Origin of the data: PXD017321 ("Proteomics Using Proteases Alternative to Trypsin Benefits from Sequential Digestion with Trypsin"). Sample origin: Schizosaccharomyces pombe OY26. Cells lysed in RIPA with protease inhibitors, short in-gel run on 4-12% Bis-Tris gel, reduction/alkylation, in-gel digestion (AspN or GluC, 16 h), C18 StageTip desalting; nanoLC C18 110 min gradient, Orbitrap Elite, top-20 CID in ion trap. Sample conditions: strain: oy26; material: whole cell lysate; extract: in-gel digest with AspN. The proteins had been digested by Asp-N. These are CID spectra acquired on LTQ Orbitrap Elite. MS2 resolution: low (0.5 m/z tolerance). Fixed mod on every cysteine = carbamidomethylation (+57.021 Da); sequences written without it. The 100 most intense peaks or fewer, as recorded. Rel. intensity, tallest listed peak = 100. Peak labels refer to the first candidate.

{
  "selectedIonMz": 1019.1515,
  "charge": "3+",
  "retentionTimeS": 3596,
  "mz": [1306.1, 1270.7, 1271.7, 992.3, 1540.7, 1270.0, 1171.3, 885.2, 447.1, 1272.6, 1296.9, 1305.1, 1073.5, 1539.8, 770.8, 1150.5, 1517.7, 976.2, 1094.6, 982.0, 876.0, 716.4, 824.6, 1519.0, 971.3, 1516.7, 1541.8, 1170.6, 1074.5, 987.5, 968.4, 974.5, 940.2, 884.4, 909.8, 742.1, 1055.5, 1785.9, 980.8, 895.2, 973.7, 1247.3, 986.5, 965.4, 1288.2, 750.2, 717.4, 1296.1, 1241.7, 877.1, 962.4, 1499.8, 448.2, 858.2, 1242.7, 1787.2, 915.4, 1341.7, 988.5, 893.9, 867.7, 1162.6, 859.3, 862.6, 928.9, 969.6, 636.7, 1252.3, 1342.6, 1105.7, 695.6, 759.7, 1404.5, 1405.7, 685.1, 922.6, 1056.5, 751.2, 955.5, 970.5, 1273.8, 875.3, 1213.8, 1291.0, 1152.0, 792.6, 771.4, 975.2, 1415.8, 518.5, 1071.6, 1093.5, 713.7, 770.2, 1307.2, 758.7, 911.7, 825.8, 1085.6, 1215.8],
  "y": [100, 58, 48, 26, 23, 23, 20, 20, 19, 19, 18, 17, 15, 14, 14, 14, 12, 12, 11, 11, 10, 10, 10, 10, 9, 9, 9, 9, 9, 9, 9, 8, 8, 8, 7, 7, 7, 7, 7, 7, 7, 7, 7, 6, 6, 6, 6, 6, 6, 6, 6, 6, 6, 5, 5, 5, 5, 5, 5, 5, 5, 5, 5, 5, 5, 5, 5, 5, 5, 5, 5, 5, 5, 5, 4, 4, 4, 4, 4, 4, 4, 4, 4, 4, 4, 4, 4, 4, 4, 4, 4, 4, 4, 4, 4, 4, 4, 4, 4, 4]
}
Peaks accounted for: y4 at 447.1, y7 at 716.4, y12 at 1270.7, y13 at 1341.7, y15 at 1539.8, y15^2 at 770.8, y20^2 at 992.3, y24^2 at 1150.5, b9 at 915.4, b10 at 986.5, b11 at 1073.5, b15 at 1415.8, b16 at 1516.7, b19 at 1785.9, b26^2 at 1270.0, y9-18 at 955.5, y27-17^2 at 1306.1, b11-18 at 1055.5, b10-18 or b21-18^2 at 968.4, b12 or b24^2 at 1170.6, b27^2 or y27-18^2 at 1305.1, y4 13C at 448.2, y7 13C at 717.4, b11 13C at 1074.5, y12 13C at 1271.7, y13 13C at 1342.6
Possible peptides:
#1 DAKNQAEGTASPASSTPTAPAEKEPTAPTTE (prob. 99%)
Molecular formula: C126H203N35O53; Precursor error: +2.0 ppm; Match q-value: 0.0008; From protein: Protein vip1 (vip1, P87216); Protein positions: 222-252; Species: Schizosaccharomyces pombe; Observed mass: 3054.433 Da; Specificity: one end was not made by the enzyme; Residues the ladder does not order: D1-E7, G8-T9, P12-S15, P17-T18, P20-E24, P25-T26, P28-E31